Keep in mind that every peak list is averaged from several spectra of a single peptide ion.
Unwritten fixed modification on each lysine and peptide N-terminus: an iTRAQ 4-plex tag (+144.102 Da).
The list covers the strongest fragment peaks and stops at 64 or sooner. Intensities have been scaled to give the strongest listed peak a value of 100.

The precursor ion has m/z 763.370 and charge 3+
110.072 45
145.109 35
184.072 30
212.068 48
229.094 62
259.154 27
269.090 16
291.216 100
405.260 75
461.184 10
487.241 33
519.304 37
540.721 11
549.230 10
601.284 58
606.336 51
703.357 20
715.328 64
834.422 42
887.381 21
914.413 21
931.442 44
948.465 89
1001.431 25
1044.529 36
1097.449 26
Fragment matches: 291.216: y_1 +K, 405.260: y_2 +N, 519.304: y_3 +N, 606.336: y_4 +S, 834.422: y_6 +NN, 948.465: y_7 +N, 259.154: b_1 +N, 487.241: b_3 +NN, 601.284: b_4 +N, 715.328: b_5 +N, 703.357: y_5-NH3, 931.442: y_7-NH3, 1044.529: y_8-NH3, 1097.449: b_9-NH3, 229.094: int NN, 145.109: cleaved tag
Candidate: NNNNNNGNNIINNNSNNK
Match probability: 99%
Also possible: none in contention
Chemical formula: C83[13C]6H146N34[15N]2O35; Monoisotopic mass: 2287.0893 Da; Share of listed intensity explained: 77%; Backbone bonds with an ion: 10 of 17

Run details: Origin (species): Plasmodium falciparum. Precursor fragmentation: HCD.